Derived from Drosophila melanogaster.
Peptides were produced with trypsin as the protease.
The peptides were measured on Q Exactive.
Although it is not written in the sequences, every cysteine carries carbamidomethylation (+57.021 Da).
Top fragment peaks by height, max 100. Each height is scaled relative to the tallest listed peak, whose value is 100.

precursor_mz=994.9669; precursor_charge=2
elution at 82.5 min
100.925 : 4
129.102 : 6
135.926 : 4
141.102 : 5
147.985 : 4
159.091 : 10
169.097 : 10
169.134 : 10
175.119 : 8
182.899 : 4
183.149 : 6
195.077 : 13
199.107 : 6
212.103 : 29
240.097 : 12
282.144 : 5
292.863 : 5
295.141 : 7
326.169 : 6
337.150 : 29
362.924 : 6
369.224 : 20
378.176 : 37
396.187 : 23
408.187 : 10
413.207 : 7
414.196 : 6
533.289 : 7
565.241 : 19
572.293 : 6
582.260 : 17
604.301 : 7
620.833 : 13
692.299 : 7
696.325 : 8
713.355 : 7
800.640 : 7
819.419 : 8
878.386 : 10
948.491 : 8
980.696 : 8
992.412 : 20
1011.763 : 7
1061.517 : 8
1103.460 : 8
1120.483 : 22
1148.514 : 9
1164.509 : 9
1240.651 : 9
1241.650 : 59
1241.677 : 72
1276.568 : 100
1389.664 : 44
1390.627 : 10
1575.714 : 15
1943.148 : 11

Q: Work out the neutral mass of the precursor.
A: A neutral mass of 1987.919 Da follows from (m/z − 1.00728) × 2.

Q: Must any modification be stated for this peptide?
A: Modifications to report: none.

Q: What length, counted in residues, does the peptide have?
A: It contains 16 residues.

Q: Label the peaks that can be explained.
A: 159.091 -> imm. W, 175.119 -> y1, 195.077 -> b2-NH3, 199.107 -> internal PT, 212.103 -> b2, 295.141 -> b3-H2O, 396.187 -> b4-H2O, 414.196 -> b4, 582.260 -> b5-H2O, 692.299 -> y5, 696.325 -> b6-NH3, 713.355 -> b6, 878.386 -> y6, 992.412 -> y7, 1103.460 -> y8-NH3, 1120.483 -> y8, 1276.568 -> y10, 1389.664 -> y11, 1575.714 -> y12

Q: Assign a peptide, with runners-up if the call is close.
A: NPTTWLGVQNWDELCR 99%